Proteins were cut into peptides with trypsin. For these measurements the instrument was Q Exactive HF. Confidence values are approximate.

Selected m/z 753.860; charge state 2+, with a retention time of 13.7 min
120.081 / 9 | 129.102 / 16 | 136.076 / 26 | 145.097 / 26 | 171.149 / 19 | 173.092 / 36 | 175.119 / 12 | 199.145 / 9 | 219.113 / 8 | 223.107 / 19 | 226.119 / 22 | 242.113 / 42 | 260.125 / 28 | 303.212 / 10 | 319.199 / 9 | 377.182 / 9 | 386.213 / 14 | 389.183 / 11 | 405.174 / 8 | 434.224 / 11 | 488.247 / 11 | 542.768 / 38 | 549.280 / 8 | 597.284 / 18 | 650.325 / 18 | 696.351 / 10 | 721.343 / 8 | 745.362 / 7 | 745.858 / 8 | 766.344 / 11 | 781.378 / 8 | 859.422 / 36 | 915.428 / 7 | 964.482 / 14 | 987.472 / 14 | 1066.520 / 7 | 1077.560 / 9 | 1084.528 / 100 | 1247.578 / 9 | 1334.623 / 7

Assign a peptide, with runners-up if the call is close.
TASYPQYVYDATK
Posterior probability: 99%

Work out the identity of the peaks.
129.102 -> y1-H2O | 136.076 -> imm Y | 145.097 -> a2 | 173.092 -> b2 | 226.119 -> int(PQ) | 242.113 -> b3-H2O | 260.125 -> b3 | 319.199 -> y3 | 389.183 -> int(YPQ) | 405.174 -> b4-H2O | 434.224 -> y4 | 488.247 -> int(PQYV) | 542.768 -> y9 2+ | 597.284 -> y5 | 696.351 -> y6 | 766.344 -> int(PQYVYD) | 859.422 -> y7 | 987.472 -> y8 | 1066.520 -> y9-H2O | 1084.528 -> y9 | 1247.578 -> y10 | 1334.623 -> y11

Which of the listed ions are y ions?
y3, y4, y5, y6, y7, y8, y9, y10 and y11.

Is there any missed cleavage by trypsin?
No site was missed.

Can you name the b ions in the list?
b2 and b3.